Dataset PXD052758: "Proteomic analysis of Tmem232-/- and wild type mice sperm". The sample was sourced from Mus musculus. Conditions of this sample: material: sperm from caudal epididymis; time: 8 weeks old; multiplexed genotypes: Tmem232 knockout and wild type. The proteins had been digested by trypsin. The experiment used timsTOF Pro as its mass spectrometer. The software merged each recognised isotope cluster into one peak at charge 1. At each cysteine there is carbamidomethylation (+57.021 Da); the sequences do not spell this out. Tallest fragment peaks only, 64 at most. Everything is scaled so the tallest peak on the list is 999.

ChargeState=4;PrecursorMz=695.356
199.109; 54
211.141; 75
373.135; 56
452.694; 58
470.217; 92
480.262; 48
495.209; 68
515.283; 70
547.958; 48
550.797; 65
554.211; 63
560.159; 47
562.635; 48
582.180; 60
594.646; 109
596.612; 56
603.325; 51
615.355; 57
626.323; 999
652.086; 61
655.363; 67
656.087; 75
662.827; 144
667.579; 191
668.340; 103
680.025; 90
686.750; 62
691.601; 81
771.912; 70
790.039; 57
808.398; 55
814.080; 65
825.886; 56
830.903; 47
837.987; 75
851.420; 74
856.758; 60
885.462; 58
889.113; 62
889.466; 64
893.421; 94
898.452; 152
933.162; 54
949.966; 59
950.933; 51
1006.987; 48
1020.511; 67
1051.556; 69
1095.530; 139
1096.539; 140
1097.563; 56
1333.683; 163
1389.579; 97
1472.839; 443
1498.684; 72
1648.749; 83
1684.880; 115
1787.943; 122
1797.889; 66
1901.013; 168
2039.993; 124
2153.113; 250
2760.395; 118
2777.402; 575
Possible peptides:
  IPEQSVLLLHACAHNPTGVDPRPEQ 60%
  anything else 40%
Identified fragments:
199.109; 54 n/a
211.141; 75 b2
373.135; 56 n/a
452.694; 58 n/a
470.217; 92 n/a
480.262; 48 n/a
495.209; 68 n/a
515.283; 70 n/a
547.958; 48 n/a
550.797; 65 n/a
554.211; 63 n/a
560.159; 47 n/a
562.635; 48 n/a
582.180; 60 n/a
594.646; 109 n/a
596.612; 56 n/a
603.325; 51 n/a
615.355; 57 n/a
626.323; 999 y5
652.086; 61 n/a
655.363; 67 n/a
656.087; 75 n/a
662.827; 144 n/a
667.579; 191 n/a
668.340; 103 n/a
680.025; 90 b19^3+
686.750; 62 n/a
691.601; 81 n/a
771.912; 70 n/a
790.039; 57 n/a
808.398; 55 n/a
814.080; 65 n/a
825.886; 56 n/a
830.903; 47 n/a
837.987; 75 n/a
851.420; 74 n/a
856.758; 60 y23^3+
885.462; 58 n/a
889.113; 62 y24^3+
889.466; 64 n/a
893.421; 94 y16^2+
898.452; 152 n/a
933.162; 54 n/a
949.966; 59 y17^2+
950.933; 51 n/a
1006.987; 48 n/a
1020.511; 67 n/a
1051.556; 69 n/a
1095.530; 139 y10
1096.539; 140 y10 13C
1097.563; 56 n/a
1333.683; 163 n/a
1389.579; 97 n/a
1472.839; 443 n/a
1498.684; 72 n/a
1648.749; 83 y15
1684.880; 115 n/a
1787.943; 122 n/a
1797.889; 66 n/a
1901.013; 168 n/a
2039.993; 124 n/a
2153.113; 250 b20
2760.395; 118 n/a
2777.402; 575 n/a